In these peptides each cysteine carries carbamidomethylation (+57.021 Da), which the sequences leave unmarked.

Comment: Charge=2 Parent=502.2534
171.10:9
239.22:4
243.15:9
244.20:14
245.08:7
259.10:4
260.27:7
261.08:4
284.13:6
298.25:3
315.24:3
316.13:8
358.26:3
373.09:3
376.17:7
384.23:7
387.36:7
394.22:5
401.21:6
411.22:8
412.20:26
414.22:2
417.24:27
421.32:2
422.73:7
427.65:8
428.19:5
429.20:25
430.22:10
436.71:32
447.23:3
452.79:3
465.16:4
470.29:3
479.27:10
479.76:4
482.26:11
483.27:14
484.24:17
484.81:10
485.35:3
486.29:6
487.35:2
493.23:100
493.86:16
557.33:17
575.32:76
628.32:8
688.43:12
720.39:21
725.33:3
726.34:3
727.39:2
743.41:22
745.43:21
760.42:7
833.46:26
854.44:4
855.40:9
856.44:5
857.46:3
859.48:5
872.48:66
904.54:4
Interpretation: SGNGLAKDEL
ID confidence: 99%
Modified residues: none
Formula: C41H70N12O17
Precursor error: -5.9 ppm
Matched intensity: 66%
Organism: Prymnesium parvum
Measured neutral mass: 1002.492 Da
Order not fixed by the main ion series: S1-G2, A6-K7
What each peak is: 243.15 [y2-H2O] | 259.10 [b3] | 298.25 [b4-H2O] | 316.13 [b4] | 358.26 [y3-H2O] | 376.17 [y3] | 401.21 [a5] | 411.22 [b5-H2O] | 412.20 [b5-NH3] | 429.20 [b5] | 430.22 [b5 iso1] | 436.71 [b9++] | 482.26 [b6-H2O] | 483.27 [b6-NH3] | 486.29 [y4-H2O] | 493.23 [parent-H2O++] | 557.33 [y5-H2O] | 575.32 [y5] | 628.32 [b7] | 688.43 [y6] | 725.33 [b8-H2O] | 743.41 [b8] | 745.43 [y7] | 854.44 [b9-H2O] | 855.40 [b9-NH3] | 856.44 [b9-NH3 iso1] | 859.48 [y8] | 872.48 [b9]

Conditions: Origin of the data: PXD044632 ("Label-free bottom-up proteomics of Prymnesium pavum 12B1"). This one is from Prymnesium parvum. Recorded for this sample: strain: 12B1; material: lyophilized cell pellet; extract: tryptic peptides (urea/SDS lysate). Protease used: trypsin. Instrument: Orbitrap Fusion, CID. Fragment m/z values are accurate only to about 0.5.